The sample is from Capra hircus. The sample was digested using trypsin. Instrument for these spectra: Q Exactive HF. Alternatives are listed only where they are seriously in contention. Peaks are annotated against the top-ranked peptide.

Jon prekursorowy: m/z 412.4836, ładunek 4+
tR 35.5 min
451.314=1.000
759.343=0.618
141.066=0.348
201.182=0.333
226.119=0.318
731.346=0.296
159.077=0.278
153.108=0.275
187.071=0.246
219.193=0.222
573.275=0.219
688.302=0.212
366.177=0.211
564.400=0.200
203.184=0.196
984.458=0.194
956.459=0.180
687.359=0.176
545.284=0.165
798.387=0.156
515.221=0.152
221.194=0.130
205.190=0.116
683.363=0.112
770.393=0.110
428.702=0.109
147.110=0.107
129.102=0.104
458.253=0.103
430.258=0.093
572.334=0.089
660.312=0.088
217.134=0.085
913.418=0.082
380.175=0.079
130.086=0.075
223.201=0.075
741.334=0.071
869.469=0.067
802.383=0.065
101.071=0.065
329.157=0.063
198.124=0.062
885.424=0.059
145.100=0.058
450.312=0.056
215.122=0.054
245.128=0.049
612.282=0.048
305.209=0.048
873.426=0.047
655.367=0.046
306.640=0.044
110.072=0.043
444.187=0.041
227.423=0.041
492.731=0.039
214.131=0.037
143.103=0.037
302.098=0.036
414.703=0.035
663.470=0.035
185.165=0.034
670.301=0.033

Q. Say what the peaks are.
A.
451.314: y1
759.343: b7
731.346: a7
159.077: a2
187.071: b2
564.400: y2
984.458: b9
956.459: a9
515.221: b5
428.702: b8(2+)
458.253: internal GRPF
380.175: b7(2+)
741.334: b7-H2O
101.071: imm Q
329.157: internal DGR
306.640: b6(2+)
444.187: internal DDGR
492.731: b9(2+)
302.098: b3
663.470: y3

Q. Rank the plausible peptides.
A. ADDGRPFPQVIK[iTRAQ8plex] (confidence 0.99)

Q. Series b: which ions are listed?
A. b2, b3, b5, b6, b7, b8 and b9.

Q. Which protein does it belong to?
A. Fructose-bisphosphate aldolase (ALDOA, A0A8C2S6R2), residues 169 to 180.

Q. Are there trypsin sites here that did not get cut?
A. No.